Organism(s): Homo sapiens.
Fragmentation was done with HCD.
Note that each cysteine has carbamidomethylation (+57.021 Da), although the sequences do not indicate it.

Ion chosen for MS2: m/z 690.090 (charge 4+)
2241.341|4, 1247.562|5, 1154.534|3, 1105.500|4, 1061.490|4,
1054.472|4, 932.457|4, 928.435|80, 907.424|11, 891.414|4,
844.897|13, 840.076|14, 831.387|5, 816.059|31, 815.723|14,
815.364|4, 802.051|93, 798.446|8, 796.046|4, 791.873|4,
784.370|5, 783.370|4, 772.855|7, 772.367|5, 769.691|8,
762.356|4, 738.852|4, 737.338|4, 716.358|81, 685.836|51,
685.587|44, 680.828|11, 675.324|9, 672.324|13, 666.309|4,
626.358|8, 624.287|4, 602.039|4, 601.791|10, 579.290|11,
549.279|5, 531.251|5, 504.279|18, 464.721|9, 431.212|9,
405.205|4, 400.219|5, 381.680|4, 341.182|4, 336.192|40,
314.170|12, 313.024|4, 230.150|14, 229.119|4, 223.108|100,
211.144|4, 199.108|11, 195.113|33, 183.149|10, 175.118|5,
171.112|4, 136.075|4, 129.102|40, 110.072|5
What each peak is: 175.118 -> y1 +R | 405.205 -> y3 +TE | 504.279 -> y4 +V | 716.358 -> y6 +PD | 831.387 -> y7 +D | 928.435 -> y8 +P | 464.721 -> y8++ | 579.290 -> y10++ +TK | 672.324 -> y12++ +GE | 772.367 -> y14++ +AE | 907.424 -> y17++ +GNV | 1105.500 -> y21++ | 737.338 -> y21+++ | 769.691 -> y22+++ +P | 802.051 -> y23+++ +P | 601.791 -> y23++++ | 223.108 -> b2-H2O | 336.192 -> b3-H2O | 549.279 -> b11-H2O++ | 791.873 -> b16-H2O++ | 1061.490 -> b21-NH3++ | 685.587 -> p-H2O++++ | 685.836 -> p-NH3++++ | 171.112 -> internal VA | 183.149 -> internal PL-CO | 195.113 -> internal PP | 199.108 -> internal PT | 211.144 -> internal PL | 230.150 -> internal TK | 341.182 -> internal KPD | 110.072 -> imm H | 602.039 -> y23++++ isotope
Putative IDs:
1. (ac)-TPLPPTSAHGNVAEGETKPDPDVTER: 99%
Modifications: acetylation on the N-terminus
Molecular formula: C117H185N33O44
Theoretical neutral mass: 2756.3253 Da
Matched intensity: 73%
Bonds covered: 13 of 25
Protein: Hemopexin (HPX, P02790)
Position in protein: 24-49
Protein's organism: Homo sapiens
Observed mass: 2756.331 Da